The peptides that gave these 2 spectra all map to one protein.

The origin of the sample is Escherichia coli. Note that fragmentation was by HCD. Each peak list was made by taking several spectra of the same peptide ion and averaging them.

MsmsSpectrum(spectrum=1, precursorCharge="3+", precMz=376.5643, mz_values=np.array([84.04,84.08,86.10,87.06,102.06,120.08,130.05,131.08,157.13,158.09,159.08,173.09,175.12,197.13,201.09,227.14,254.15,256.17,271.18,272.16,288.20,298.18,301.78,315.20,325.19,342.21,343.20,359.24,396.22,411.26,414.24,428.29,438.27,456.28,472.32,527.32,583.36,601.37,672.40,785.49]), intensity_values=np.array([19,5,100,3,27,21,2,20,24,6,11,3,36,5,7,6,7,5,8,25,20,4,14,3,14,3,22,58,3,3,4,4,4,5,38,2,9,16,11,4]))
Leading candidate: SALALAELAIR
Match confidence: 0.99
Annotation: y1 = 175.12, y2 = 288.20, y3 = 359.24, y4 = 472.32, y5 = 601.37, y6 = 672.40, y7 = 785.49, b2 = 159.08, b3 = 272.16, b4 = 343.20, b5 = 456.28, b6 = 527.32, y1-NH3 = 158.09, y2-NH3 = 271.18, y3-NH3 = 342.21, y5-H2O = 583.36, b3-H2O = 254.15, b4-H2O = 325.19, b5-H2O = 438.27, a2 = 131.08, a4 = 315.20, a5 = 428.29, internal-AE-CO = 173.09, internal-AE = 201.09, internal-ALA = 256.17, imm(E-H2O) = 84.04, imm(L/I) = 86.10, imm(E) = 102.06

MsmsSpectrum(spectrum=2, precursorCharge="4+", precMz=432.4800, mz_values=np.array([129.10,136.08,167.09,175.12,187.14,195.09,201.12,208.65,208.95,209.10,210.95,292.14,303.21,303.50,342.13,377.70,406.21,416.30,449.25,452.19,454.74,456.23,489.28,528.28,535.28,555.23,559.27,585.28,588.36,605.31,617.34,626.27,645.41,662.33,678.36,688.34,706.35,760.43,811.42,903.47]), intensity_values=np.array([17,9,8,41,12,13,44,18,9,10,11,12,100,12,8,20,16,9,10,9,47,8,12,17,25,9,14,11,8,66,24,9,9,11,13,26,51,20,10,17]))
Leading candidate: RIYGDTIPGHQADKR
Match confidence: 0.99
Annotation: y1 = 175.12, y2 = 303.21, y4 = 489.28, y5 = 617.34, y6^2 = 377.70, y7 = 811.42, y7^2 = 406.21, y8^2 = 454.74, y8^3 = 303.50, b5 = 605.31, b6 = 706.35, b6-H2O = 688.34, a6 = 678.36, internal-GH-CO = 167.09, internal-GH = 195.09, internal-PGH = 292.14, internal-HQAD = 452.19, imm(Y) = 136.08

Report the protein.
Succinate-semialdehyde dehydrogenase [NADP(+)] GabD (gabD, P25526).

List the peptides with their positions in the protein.
RIYGDTIPGHQADKR (125-139), SALALAELAIR (188-198).

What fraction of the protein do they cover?
26 of 482 residues covered (5%).